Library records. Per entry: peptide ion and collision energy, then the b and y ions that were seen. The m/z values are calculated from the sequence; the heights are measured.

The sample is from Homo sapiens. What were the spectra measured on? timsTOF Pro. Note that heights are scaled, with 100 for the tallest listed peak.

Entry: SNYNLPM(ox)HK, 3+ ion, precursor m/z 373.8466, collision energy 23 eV
[
	264.634 | 55 [y4^2]
	284.172 | 100 [y2]
	431.207 | 29 [y3]
	528.260 | 51 [y4]
	641.344 | 39 [y5]
	755.387 | 18 [y6]
]

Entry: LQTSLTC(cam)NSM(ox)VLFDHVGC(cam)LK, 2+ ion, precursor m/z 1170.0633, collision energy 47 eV
[
	420.228 | 40 [y3]
	477.249 | 100 [y4]
	576.317 | 25 [y5]
	644.361 | 52 [b6]
	713.376 | 66 [y6]
	828.403 | 24 [y7]
	1005.467 | 9 [b9]
	1088.556 | 60 [y9]
	1251.571 | 34 [b11]
	1421.692 | 44 [y12]
]

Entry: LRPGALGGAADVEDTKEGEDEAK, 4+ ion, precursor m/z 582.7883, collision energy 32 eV
[
	218.150 | 45 [y2]
	270.192 | 40 [b2]
	333.208 | 25 [b7^2]
	347.193 | 23 [y3]
	361.719 | 41 [b8^2]
	397.238 | 51 [b9^2]
	424.267 | 22 [b4]
	453.214 | 40 [y8^2]
	462.219 | 32 [y4]
	495.304 | 100 [b5]
	503.738 | 24 [y9^2]
	561.251 | 83 [y10^2]
	591.262 | 24 [y5]
	608.388 | 39 [b6]
	625.773 | 39 [y11^2]
	648.284 | 53 [y6]
	665.409 | 47 [b7]
	675.307 | 46 [y12^2]
	722.431 | 41 [b8]
	732.820 | 20 [y13^2]
	768.339 | 31 [y14^2]
	776.410 | 21 [b16^2]
	777.326 | 26 [y7]
	793.468 | 38 [b9]
	832.368 | 41 [y16^2]
	860.879 | 6 [y17^2]
	864.505 | 19 [b10]
	905.421 | 31 [y8]
	979.532 | 30 [b11]
	1006.469 | 32 [y9]
	1121.496 | 18 [y10]
	1250.538 | 10 [y11]
]

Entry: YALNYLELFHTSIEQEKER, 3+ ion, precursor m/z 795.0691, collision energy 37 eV
[
	235.108 | 100 [b2]
	345.182 | 50 [y5^2]
	348.192 | 60 [b3]
	409.704 | 9 [y6^2]
	432.257 | 39 [y3]
	462.235 | 68 [b4]
	466.246 | 25 [y7^2]
	561.299 | 42 [y4]
	625.298 | 48 [b5]
	628.815 | 81 [y10^2]
	632.822 | 37 [b10^2]
	689.358 | 83 [y5]
	702.349 | 45 [y11^2]
	726.862 | 12 [b12^2]
	738.382 | 10 [b6]
	758.891 | 82 [y12^2]
	818.400 | 60 [y6]
	823.413 | 83 [y13^2]
	879.955 | 88 [y14^2]
	931.484 | 8 [y7]
	961.486 | 89 [y15^2]
	980.509 | 47 [b8]
	1018.508 | 80 [y16^2]
	1018.516 | 97 [y8]
	1075.050 | 78 [y17^2]
	1110.568 | 42 [y18^2]
	1119.564 | 25 [y9]
	1256.623 | 24 [y10]
	1403.691 | 9 [y11]
]

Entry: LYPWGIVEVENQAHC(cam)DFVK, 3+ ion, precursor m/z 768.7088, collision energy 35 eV
[
	246.181 | 32 [y2]
	277.155 | 79 [b2]
	393.250 | 26 [y3]
	403.187 | 55 [y6^2]
	502.735 | 25 [y8^2]
	508.277 | 20 [y4]
	559.756 | 39 [y9^2]
	560.287 | 36 [b4]
	617.308 | 15 [b5]
	668.307 | 66 [y5]
	673.812 | 87 [y11^2]
	730.392 | 55 [b6]
	738.333 | 65 [y12^2]
	787.867 | 27 [y13^2]
	805.366 | 34 [y6]
	829.461 | 10 [b7]
	844.409 | 39 [y14^2]
	872.920 | 100 [y15^2]
	876.403 | 36 [y7]
	958.503 | 40 [b8]
	965.959 | 52 [y16^2]
	1004.462 | 23 [y8]
	1014.486 | 42 [y17^2]
	1118.505 | 45 [y9]
	1247.547 | 51 [y10]
	1346.616 | 43 [y11]
	1475.658 | 34 [y12]
]